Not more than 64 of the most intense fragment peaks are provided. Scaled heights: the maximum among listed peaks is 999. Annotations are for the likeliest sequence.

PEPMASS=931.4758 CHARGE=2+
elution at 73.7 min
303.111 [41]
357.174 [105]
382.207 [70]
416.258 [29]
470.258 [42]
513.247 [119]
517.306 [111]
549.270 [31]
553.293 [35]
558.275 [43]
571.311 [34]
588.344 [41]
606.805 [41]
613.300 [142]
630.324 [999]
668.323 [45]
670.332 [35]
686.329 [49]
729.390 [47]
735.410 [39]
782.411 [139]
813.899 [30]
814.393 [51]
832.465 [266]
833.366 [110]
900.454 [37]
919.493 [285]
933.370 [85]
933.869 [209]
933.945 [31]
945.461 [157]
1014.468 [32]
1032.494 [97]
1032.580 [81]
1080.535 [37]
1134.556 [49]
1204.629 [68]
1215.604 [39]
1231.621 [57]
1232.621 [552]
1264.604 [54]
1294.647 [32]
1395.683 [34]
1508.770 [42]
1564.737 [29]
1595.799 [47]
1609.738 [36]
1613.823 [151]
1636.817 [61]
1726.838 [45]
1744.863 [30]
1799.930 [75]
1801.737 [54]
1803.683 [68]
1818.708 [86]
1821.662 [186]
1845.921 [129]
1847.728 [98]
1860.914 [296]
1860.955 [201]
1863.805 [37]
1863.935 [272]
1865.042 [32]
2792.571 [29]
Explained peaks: 630.324 -> y6; 729.390 -> y7; 1080.535 -> y10; 782.411 -> b7; 945.461 -> b8; 1032.494 -> b9; 1232.621 -> b11; 1613.823 -> b15; 1744.863 -> b16; 613.300 -> y6-NH3; 900.454 -> y9-NH3; 558.275 -> b10-H2O^2; 1215.604 -> b11-NH3; 1595.799 -> b15-H2O; 1726.838 -> b16-H2O; 1204.629 -> a11; 303.111 -> NGM internal; 382.207 -> PLNG internal; 513.247 -> PLNGM internal
Best match: TNREPAIYSTVPLNGMV
P(correct): 90%
Other possibilities: none
Modified residues: none | Elemental formula: C81H132N22O26S | Calculated mass: 1860.9404 Da | Matched intensity: 43% | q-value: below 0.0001 | Measured neutral mass: 1860.937 Da | Residues whose order the peaks leave open: T1-I7, P12-G15

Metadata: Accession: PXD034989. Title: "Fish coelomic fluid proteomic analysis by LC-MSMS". Digestion was done with trypsin. The mass spectrometer used for acquisition was timsTOF Pro.